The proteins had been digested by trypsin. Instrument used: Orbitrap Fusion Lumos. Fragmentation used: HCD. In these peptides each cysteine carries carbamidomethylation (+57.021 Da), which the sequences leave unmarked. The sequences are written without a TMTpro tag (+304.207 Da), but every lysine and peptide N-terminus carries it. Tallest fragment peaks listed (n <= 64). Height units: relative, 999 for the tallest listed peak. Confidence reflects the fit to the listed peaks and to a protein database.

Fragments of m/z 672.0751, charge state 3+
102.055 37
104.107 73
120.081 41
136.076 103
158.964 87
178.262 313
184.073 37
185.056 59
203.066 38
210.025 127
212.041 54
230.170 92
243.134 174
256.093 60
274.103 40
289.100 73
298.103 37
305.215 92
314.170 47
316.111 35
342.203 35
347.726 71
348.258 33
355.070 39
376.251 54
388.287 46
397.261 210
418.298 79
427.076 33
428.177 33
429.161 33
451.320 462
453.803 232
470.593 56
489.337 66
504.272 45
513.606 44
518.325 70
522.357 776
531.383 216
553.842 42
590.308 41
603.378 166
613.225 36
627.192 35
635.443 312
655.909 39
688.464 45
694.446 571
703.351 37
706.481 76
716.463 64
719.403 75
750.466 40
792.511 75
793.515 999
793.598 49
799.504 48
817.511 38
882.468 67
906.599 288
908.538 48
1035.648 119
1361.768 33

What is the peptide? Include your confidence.
LLYVLEADSAIAK (0.99)

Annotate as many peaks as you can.
793.515 (b4), 522.357 (y2), 694.446 (b3), 451.320 (y1), 635.443 (y3), 906.599 (b5), 531.383 (b2), 397.261 (y5 2+), 243.134 (int(LE)), 1035.648 (b6), 136.076 (imm Y), 305.215 (whole tag), 418.298 (b1), 706.481 (y4), 256.093 (int(ADS-H2O)), 185.056 (int(DS-H2O)), 908.538 (y6), 314.170 (int(LEA)), 688.464 (y4-H2O), 274.103 (int(ADS)), 203.066 (int(DS)), 102.055 (imm E), 342.203 (int(VLE)), 1361.768 (b10-H2O)

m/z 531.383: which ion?
The peak at m/z 531.383 comes from b2, that is, the first 2 residues (LL), charge 1+.

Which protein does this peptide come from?
Periplakin (Ppl, Q9R269), residues 81 to 93.

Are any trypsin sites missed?
No site was missed.

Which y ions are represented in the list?
y1, y2, y3, y4, y5 and y6.